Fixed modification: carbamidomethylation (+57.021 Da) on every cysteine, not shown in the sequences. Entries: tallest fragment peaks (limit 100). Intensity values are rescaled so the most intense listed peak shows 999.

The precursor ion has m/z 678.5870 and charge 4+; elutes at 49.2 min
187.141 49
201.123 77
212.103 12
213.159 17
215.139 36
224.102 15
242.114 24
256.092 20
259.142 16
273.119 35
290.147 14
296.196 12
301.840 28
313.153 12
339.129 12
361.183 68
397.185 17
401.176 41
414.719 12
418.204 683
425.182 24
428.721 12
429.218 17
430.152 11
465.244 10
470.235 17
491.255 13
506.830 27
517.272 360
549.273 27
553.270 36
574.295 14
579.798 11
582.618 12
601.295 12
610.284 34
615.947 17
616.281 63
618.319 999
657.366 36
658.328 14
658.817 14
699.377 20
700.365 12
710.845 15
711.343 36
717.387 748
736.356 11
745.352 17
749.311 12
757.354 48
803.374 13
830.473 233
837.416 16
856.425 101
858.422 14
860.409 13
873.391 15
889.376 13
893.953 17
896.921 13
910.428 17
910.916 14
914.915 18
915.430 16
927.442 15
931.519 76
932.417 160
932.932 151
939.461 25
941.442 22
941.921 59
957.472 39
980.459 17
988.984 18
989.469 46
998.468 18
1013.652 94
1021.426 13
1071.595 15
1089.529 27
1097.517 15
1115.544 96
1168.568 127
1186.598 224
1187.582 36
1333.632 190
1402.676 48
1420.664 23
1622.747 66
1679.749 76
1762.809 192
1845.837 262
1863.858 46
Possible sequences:
  ASEHKGFVTGTAFSSDGTTLVTVGADR 99%
PTMs: none; Precursor mass error: -0.3 ppm; Taxon: Sordaria macrospora; Precursor neutral mass: 2710.319 Da
Ion assignments: 618.319 (y6), 717.387 (y7), 418.204 (y4), 517.272 (y5), 830.473 (y8), 1186.598 (b12), 1762.809 (b18-H2O), 1333.632 (b13), 932.417 (b19-H2O^2), 932.932 (b19-NH3^2), 1168.568 (b12-H2O), 856.425 (b8), 1115.544 (b11), 201.123 (int VT), 931.519 (y9), 1679.749 (b17), 361.183 (y3), 1622.747 (b16), 757.354 (b7), 1402.676 (b14-H2O), 1863.858 (b19-H2O), 989.469 (b20-NH3^2), 401.176 (y4-NH3), 957.472 (b9), 215.139 (int TL), 1187.582 (y12-NH3), 553.270 (b5), 273.119 (y2-NH3), 610.284 (b6), 549.273 (b11-H2O^2), 1089.529 (b22-NH3^2), 939.461 (b9-H2O), 425.182 (b4), 1420.664 (b14), 941.442 (b19^2), 699.377 (y7-H2O), 988.984 (b20-H2O^2), 745.352 (b15-H2O^2), 397.185 (a4), 213.159 (int LV), 470.235 (b9-H2O^2), 259.142 (y5^2), 710.845 (b14^2), 1097.517 (b11-H2O), 1071.595 (y11-H2O), 658.328 (b13-H2O^2), 658.817 (b13-NH3^2), 290.147 (y2), 803.374 (b16-NH3^2), 700.365 (y7-NH3), 601.295 (y6-NH3), 428.721 (b8^2)

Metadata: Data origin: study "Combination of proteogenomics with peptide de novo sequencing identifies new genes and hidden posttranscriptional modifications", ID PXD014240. Sampled organism(s): Sordaria macrospora. Conditions of this sample: strain: R19027 (wild type); genotype: wild type; genome: PRJNA391581; material: mycelium; time: 7 days; medium: BMM liquid medium; method: trypsin digestion, pH 8. The proteins underwent trypsin digestion.